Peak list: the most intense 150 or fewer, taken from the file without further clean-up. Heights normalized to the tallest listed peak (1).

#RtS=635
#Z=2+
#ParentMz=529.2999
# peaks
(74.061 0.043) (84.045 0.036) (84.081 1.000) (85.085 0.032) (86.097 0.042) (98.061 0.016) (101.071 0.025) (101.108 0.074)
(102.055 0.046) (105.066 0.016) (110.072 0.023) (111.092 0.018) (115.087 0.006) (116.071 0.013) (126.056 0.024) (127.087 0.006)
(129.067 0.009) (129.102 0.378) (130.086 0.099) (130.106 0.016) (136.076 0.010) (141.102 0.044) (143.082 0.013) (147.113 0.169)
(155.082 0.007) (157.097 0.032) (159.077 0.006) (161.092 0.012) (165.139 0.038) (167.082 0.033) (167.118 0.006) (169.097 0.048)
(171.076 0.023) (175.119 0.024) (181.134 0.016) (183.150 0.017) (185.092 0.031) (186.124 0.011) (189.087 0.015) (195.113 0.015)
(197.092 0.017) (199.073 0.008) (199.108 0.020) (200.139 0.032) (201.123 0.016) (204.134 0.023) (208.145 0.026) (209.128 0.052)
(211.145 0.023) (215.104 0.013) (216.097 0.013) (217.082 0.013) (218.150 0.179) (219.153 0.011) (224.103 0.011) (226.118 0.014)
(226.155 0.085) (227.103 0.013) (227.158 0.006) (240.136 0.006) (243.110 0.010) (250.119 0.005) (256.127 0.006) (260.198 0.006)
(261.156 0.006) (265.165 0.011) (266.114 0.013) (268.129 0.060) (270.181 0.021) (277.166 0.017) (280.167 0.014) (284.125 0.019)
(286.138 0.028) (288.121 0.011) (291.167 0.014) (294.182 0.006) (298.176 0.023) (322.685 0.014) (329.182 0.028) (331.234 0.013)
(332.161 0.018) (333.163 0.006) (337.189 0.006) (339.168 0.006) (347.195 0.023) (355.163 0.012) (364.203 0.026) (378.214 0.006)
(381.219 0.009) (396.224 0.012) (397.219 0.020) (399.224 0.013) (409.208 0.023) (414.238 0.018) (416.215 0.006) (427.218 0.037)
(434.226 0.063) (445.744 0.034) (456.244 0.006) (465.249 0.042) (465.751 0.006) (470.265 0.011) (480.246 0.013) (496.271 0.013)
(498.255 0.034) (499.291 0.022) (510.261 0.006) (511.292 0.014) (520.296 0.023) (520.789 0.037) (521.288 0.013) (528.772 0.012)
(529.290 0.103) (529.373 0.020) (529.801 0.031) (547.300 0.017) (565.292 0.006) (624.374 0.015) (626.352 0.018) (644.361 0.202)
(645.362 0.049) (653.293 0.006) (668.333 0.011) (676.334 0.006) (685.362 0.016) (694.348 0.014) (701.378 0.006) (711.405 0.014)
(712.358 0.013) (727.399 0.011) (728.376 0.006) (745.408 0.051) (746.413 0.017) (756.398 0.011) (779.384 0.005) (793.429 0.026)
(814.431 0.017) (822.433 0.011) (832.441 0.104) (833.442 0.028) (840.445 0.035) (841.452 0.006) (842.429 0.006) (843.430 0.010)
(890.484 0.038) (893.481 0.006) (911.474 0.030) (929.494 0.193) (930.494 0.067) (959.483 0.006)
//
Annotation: y1+ (147.113); y2+ (218.150); y3+ (347.195); y4+ (434.226); y6+ (644.361); y6++ (322.685); y7+ (745.408); y8+ (832.441); y9+ (929.494); y9++ (465.249); b2+ (226.155); b4+ (414.238); b5+ (511.292); b6+ (624.374); b7+ (711.405); b8+ (840.445); b9+ (911.474); b9++ (456.244); y1-H2O+ (129.102); y1-NH3+ (130.086); y2-H2O+ (200.139); y2-NH3+ (201.123); y3-H2O+ (329.182); y4-H2O+ (416.215); y6-H2O+ (626.352); y7-H2O+ (727.399); y7-NH3+ (728.376); y7-H2O++ (364.203); y8-H2O+ (814.431); b2-H2O+ (208.145); b2-NH3+ (209.128); b4-H2O+ (396.224); b8-H2O+ (822.433); b9-H2O+ (893.481); a1+ (101.108); prec-H2O++ (520.296); prec-NH3++ (520.789); PST-H2O internal (268.129); PLS-H2O internal (280.167); PST internal (286.138); SEA internal (288.121); PLS internal (298.176); STPL internal (399.224); PLSE internal (427.218); PLSEA internal (498.255); imm(T) (74.061); imm(E-H2O) (84.045); imm(K-NH3) (84.081); imm(L/I) (86.097); imm(E) (102.055); imm(K-NH3) isotope (85.085); y1-H2O+ isotope (130.106); y2+ isotope (219.153); b2+ isotope (227.158); y9++ isotope (465.751); prec-NH3++ isotope (521.288); y6+ isotope (645.362); y7+ isotope (746.413); y8+ isotope (833.442); b8+ isotope (841.452); y9+ isotope (930.494)
Likeliest peptide: KPSTPLSEAK
ID confidence: confident
Other contenders: none close
Molecular formula: C46H80N12O16; Calculated mass: 1056.5815 Da; Matched intensity: 72%; Protein's organism: Felis catus

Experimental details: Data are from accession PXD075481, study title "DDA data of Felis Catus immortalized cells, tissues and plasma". The sample was sourced from Felis catus. Recorded for this sample: material: brain tissue; health: healthy. Enzymatic digestion was performed using trypsin. Instrument: Q Exactive HF (fragmentation by HCD).